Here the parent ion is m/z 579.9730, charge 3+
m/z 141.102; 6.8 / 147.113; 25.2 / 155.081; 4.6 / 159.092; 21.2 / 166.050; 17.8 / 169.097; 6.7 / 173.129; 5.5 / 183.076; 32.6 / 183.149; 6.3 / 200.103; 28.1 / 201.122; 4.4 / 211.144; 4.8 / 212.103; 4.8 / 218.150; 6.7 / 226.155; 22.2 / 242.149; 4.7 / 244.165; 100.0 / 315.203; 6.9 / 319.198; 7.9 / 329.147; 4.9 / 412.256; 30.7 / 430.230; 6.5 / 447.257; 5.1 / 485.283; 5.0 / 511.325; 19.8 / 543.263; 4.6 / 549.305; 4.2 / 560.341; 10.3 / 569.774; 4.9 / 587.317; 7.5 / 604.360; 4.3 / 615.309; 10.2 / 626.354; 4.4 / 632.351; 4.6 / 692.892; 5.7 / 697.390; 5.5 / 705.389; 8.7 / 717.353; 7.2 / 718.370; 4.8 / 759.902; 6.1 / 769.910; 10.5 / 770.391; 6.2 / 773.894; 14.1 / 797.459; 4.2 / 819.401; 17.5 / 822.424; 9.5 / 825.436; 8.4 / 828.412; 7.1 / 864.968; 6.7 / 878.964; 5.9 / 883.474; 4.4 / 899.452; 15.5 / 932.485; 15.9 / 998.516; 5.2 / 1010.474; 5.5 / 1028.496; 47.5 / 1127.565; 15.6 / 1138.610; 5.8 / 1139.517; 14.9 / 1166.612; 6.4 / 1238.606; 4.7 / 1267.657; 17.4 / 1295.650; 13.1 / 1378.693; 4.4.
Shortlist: {"AQEAWRIWADVPAPK": "99%"}
PTMs: none
Error: -1.5 ppm
Share of listed intensity explained: 46%
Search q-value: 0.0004
Protein match: Alpha-aminoadipic semialdehyde dehydrogenase (ALDH7A1, A0A9L0R3Y5)
Position in protein: 122-136
Taxon: Equus caballus
Matched peaks:
mz,ion
141.102,internal PA-CO
147.113,y1
159.092,immonium W
169.097,internal PA
183.076,b2-NH3
200.103,b2
226.155,y2-H2O
244.165,y2
315.203,y3
329.147,b3
412.256,y4
511.325,y5
626.354,y6
697.390,y7
705.389,y12++
769.910,y13++
825.436,y14-NH3++
883.474,y8

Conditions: Species sampled: Equus caballus. The proteins underwent trypsin digestion. Precursor fragmentation: HCD.